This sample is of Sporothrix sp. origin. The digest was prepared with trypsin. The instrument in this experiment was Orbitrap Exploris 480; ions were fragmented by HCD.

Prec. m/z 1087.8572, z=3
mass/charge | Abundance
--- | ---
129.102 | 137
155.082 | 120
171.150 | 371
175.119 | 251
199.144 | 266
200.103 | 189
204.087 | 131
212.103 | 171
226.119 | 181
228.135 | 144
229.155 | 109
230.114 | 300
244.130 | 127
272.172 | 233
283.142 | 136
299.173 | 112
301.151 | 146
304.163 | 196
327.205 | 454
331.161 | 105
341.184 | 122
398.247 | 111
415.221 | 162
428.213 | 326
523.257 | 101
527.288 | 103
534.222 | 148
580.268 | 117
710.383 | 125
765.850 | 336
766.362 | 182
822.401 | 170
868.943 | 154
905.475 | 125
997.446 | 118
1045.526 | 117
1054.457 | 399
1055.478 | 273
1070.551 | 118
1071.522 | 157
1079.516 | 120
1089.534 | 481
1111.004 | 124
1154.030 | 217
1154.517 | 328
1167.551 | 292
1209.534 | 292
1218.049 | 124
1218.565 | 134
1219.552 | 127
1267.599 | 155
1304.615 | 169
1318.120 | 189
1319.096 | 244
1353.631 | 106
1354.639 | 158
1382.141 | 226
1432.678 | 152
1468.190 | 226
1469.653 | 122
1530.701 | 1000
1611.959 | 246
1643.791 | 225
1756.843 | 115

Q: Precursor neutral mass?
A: It is 3260.550 Da, since (m/z − 1.00728) × 3 gives that value.

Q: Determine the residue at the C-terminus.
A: The residue is arginine (R).

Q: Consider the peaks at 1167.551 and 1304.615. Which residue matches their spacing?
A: The gap amounts to 137.064; the matching residue is histidine (H) at residue mass 137.059.

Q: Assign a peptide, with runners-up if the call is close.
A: VVQATGATVQSTC(+57.02)SDILPEHLGTC(+57.02)GVFEER - 99%

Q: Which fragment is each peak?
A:
175.119	y1
304.163	y2
580.268	y4
997.446	y8
1054.457	y9
1167.551	y10
1304.615	y11
1530.701	y13
765.850	y13 2+
1643.791	y14
822.401	y14 2+
1756.843	y15
1154.030	y20 2+
1218.049	y21 2+
1267.599	y22 2+
1318.120	y23 2+
1353.631	y24 2+
1382.141	y25 2+
1432.678	y26 2+
1468.190	y27 2+
199.144	b2
327.205	b3
398.247	b4
1209.534	y21-NH3 2+
710.383	b8-H2O
171.150	a2
200.103	internal QA
212.103	internal ATG-H2O
228.135	internal VQ
230.114	internal ATG
283.142	internal QAT-H2O
299.173	internal VQA
301.151	internal QAT
331.161	internal TGAT

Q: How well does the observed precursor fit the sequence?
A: Calculation gives m/z 1087.8553, hence an error of +1.7 ppm.

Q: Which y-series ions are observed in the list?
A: y1, y2, y4, y8, y9, y10, y11, y13, y14, y15, y20, y21, y22, y23, y24, y25, y26 and y27.